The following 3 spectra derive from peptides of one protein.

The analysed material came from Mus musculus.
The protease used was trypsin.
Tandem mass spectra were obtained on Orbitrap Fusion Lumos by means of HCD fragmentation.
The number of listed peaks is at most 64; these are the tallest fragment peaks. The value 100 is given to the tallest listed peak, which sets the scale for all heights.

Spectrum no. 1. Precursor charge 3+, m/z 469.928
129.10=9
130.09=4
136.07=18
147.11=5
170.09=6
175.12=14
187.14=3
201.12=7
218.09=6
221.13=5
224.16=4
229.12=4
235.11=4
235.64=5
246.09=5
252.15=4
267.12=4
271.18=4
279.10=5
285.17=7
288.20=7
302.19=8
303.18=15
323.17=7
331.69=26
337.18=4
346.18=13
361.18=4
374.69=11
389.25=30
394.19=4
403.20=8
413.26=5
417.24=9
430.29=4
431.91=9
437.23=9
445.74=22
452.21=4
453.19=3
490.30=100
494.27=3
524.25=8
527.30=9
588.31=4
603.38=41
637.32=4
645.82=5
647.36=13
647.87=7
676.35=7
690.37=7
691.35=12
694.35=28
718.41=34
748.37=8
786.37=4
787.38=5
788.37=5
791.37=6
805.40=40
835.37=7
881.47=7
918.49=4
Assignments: 175.12 -> y1 +R, 288.20 -> y2 +L, 389.25 -> y3 +T, 490.30 -> y4 +T, 603.38 -> y5 +I, 302.19 -> y5++, 718.41 -> y6 +D, 881.47 -> y7 +Y, 285.17 -> b2 +RQ, 527.30 -> b3 +K[GG], 690.37 -> b4 +Y, 805.40 -> b5 +D, 403.20 -> b5++, 918.49 -> b6 +I, 271.18 -> y2-NH3, 337.18 -> b4-NH3++, 787.38 -> b5-H2O, 788.37 -> b5-NH3, 394.19 -> b5-H2O++, 201.12 -> DI-CO internal, 229.12 -> DI internal, 279.10 -> YD internal, 136.07 -> immonium Y
Candidate: RQK[GG]YDITTLR (confidence 0.99)

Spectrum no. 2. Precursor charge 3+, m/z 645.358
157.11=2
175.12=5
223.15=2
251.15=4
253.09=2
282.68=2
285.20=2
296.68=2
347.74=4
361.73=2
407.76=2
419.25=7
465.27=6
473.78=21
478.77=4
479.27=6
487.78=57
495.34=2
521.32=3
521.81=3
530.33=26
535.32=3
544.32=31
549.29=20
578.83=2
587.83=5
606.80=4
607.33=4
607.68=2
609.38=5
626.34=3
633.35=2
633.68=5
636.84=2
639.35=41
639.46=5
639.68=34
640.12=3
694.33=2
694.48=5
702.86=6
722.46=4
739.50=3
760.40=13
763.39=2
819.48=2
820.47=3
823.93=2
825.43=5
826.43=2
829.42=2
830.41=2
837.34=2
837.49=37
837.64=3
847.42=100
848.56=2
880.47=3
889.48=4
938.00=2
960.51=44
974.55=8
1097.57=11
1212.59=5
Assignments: 175.12 -> y1 +R, 760.40 -> y5, 847.42 -> y6 +S, 960.51 -> y7 +L, 1097.57 -> y8 +H, 549.29 -> y8++, 1212.59 -> y9 +D, 606.80 -> y9++, 825.43 -> y13++, 889.48 -> y14++ +K, 285.20 -> b2 +RK, 495.34 -> b4 +PL, 609.38 -> b5 +N, 722.46 -> b6 +I, 361.73 -> b6++, 837.49 -> b7 +D, 419.25 -> b7++, 974.55 -> b8 +H, 487.78 -> b8++, 544.32 -> b9++ +L, 587.83 -> b10++ +S, 702.86 -> b12++ +DD, 823.93 -> b13++ +K[GG], 880.47 -> b14++ +L, 157.11 -> y1-H2O, 829.42 -> y6-H2O, 830.41 -> y6-NH3, 296.68 -> b5-NH3++, 819.48 -> b7-H2O, 820.47 -> b7-NH3, 478.77 -> b8-H2O++, 479.27 -> b8-NH3++, 535.32 -> b9-H2O++, 578.83 -> b10-H2O++, 636.84 -> b11-NH3++, 639.35 -> precursor-H2O+++, 639.68 -> precursor-NH3+++, 223.15 -> HL-CO internal, 251.15 -> HL internal, 253.09 -> DH internal
Candidate: RKPLNIDHLSDDK[GG]LR (confidence 0.99)

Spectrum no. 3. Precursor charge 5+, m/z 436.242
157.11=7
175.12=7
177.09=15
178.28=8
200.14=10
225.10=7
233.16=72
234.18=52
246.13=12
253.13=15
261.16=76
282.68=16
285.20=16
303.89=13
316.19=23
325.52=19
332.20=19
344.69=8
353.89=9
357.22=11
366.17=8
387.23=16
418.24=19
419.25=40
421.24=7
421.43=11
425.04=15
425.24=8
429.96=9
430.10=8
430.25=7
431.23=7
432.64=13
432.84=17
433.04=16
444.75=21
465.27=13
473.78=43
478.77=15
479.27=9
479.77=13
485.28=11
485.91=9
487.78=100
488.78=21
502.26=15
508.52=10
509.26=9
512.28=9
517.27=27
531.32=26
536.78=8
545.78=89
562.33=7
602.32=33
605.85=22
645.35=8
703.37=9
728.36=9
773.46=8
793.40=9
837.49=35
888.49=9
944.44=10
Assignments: 418.24 -> y3 +RDK, 531.32 -> y4 +L, 773.46 -> y5 +K[GG], 387.23 -> y5++, 888.49 -> y6 +D, 444.75 -> y6++, 502.26 -> y7++ +D, 545.78 -> y8++ +S, 602.32 -> y9++ +L, 728.36 -> y11++ +DH, 485.91 -> y11+++, 285.20 -> b2 +RK, 837.49 -> b7, 419.25 -> b7++, 487.78 -> b8++ +H, 325.52 -> b8+++, 645.35 -> b11++ +LSD, 536.78 -> y8-H2O++, 478.77 -> b8-H2O++, 479.27 -> b8-NH3++, 432.64 -> precursor-H2O^5, 432.84 -> precursor-NH3^5, 366.17 -> IDH internal, 433.04 -> precursor-NH3^5 isotope
Candidate: RKPLNIDHLSDDK[GG]LRDK (confidence 0.95)

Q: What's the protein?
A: Troponin T, fast skeletal muscle (Tnnt3, Q9QZ47).

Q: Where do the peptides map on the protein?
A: RKPLNIDHLSDDKLR (197-211), RKPLNIDHLSDDKLRDK (197-213), RQKYDITTLR (237-246).

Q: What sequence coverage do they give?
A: 10% (27 of 272 residues).